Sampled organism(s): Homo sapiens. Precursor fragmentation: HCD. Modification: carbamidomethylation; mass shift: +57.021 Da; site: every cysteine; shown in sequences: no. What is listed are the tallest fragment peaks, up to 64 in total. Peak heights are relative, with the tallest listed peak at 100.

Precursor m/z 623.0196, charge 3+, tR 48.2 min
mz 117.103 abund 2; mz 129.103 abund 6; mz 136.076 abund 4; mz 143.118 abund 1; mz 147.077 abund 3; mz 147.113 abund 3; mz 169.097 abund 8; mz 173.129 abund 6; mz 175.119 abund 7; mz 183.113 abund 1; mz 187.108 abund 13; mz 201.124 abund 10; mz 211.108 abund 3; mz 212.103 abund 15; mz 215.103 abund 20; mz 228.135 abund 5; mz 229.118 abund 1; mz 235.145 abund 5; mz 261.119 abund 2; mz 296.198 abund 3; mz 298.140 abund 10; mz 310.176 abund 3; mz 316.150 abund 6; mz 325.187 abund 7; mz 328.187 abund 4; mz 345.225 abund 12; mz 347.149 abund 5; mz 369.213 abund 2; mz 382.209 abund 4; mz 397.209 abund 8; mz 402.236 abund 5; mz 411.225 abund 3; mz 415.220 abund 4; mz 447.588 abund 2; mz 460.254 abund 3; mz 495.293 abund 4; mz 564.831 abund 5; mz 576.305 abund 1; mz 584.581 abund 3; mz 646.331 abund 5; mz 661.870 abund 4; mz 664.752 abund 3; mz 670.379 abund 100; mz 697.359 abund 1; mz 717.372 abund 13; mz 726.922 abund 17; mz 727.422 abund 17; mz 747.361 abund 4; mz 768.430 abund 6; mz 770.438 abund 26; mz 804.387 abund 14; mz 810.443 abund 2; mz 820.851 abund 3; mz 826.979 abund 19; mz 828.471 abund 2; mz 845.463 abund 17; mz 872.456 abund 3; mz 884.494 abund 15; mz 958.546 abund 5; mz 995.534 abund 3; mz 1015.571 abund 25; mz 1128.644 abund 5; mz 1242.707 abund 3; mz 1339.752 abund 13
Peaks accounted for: 717.372 (y6), 845.463 (y7 +K), 958.546 (y8 +I), 1015.571 (y9 +G), 564.831 (y10^2 +I), 1242.707 (y11 +N), 1339.752 (y12 +P), 670.379 (y12^2), 726.922 (y13^2 +L), 770.438 (y14^2 +S), 826.979 (y15^2 +L), 884.494 (y16^2 +D), 215.103 (b2 +VD), 328.187 (b3 +L), 415.220 (b4 +S), 661.870 (y12-NH3^2), 310.176 (b3-H2O), 397.209 (b4-H2O), 187.108 (a2), 173.129 (int(LS-CO)), 183.113 (int(LS-H2O)), 201.124 (int(LS)), 212.103 (int(PN)), 228.135 (int(NI)), 229.118 (int(DL)), 298.140 (int(DLS-H2O)), 316.150 (int(DLS)), 325.187 (int(LPN)), 382.209 (int(PNIG)), 495.293 (int(PNIGI)), 727.422 (y13^2 13C)
Possible identities:
  VDLSLPNIGIKRAWDVA: 0.98
Mods: none
Formula: C85H139N23O24
Calculated mass: 1866.0363 Da
Source protein: Mevalonate kinase (MVK, Q03426)
Location: 49-65
Species: Homo sapiens
Order taken from the database: R12-A17